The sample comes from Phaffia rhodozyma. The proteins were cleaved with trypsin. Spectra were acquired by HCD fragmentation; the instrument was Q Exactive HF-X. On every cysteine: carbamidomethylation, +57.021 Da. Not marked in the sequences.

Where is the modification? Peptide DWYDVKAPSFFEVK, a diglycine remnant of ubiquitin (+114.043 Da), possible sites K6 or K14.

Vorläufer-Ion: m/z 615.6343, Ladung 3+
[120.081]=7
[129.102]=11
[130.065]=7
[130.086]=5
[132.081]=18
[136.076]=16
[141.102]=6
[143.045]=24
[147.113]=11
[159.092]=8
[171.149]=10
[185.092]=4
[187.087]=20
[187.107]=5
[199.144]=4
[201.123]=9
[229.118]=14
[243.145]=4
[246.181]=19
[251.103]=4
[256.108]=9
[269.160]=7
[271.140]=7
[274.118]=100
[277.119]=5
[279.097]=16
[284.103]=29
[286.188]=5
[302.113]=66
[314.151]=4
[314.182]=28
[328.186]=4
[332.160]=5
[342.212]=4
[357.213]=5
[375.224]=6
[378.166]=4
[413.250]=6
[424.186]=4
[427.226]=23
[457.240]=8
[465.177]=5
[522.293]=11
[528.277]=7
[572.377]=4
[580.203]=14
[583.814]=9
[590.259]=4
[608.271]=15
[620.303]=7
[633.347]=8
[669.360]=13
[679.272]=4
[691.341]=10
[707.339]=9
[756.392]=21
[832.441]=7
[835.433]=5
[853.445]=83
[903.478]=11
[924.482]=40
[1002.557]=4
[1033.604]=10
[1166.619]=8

The modification sits at K6, so the peptide is DWYDVK(gg)APSFFEVK. What is seen for y7^2 at 427.226, y7 at 853.445 and y8 at 924.482 fits K6 and does not fit K14.

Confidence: 0.99
Peak assignments: a2 (274.118), y7 (853.445), b2 (302.113), y8 (924.482), b2-18 (284.103), int K(gg)A (314.182), y7^2 (427.226), y6 (756.392), y2 (246.181), int YD (279.097), immonium Y (136.076), int PSFFE (608.271), b4 (580.203), int EV (229.118), y5 (669.360), y4 (522.293), y1 (147.113), y1-18 (129.102), int EV-28 (201.123), y9^2 (583.814), int PSFFEV (707.339), int DVK(gg) (457.240), y9 (1166.619), immonium W (159.092), y10^2 (633.347), int YDVK(gg) (620.303), immonium F (120.081), int DVK(gg)A (528.277), int VK(gg)A (413.250), y3 (375.224), y7-18 (835.433), int K(gg)A-28 (286.188), b3 (465.177), int PSF (332.160), y3-18 (357.213), y1-17 (130.086), int FE (277.119), int FFE (424.186), int PS (185.092), b5 (679.272), int PSF-18 (314.151), int YDV (378.166), int VK(gg) (342.212), int YD-28 (251.103)